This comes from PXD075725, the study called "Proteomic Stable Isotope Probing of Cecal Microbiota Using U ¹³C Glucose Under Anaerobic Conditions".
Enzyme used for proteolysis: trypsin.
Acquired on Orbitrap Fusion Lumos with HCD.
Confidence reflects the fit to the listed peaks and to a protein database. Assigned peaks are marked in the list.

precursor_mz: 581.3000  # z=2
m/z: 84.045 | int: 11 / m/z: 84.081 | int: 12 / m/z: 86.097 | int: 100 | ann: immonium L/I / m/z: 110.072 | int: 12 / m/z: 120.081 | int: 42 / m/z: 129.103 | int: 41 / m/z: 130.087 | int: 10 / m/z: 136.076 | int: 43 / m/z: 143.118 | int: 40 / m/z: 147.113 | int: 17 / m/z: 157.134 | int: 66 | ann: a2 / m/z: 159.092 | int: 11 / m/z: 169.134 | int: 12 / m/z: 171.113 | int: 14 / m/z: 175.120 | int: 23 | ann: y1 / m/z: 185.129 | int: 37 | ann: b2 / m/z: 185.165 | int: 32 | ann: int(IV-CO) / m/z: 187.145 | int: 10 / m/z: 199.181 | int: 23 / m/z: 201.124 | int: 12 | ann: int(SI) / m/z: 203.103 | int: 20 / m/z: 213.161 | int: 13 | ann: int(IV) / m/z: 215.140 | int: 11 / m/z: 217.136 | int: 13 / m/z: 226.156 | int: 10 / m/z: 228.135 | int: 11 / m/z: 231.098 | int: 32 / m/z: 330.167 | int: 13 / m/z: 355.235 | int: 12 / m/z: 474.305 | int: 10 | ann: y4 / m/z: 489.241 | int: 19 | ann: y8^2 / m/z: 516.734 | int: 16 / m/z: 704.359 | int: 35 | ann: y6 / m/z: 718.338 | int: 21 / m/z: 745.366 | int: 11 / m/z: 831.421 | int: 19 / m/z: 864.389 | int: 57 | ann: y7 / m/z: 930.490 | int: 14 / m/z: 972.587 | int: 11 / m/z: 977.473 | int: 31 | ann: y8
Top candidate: ALLC[+57.0215]DDSIVR 0.99
Chemical formula: C48H84N14O17S; Precursor error: -0.4 ppm; Matched intensity: 46%; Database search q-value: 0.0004; Neutral mass: 1160.585 Da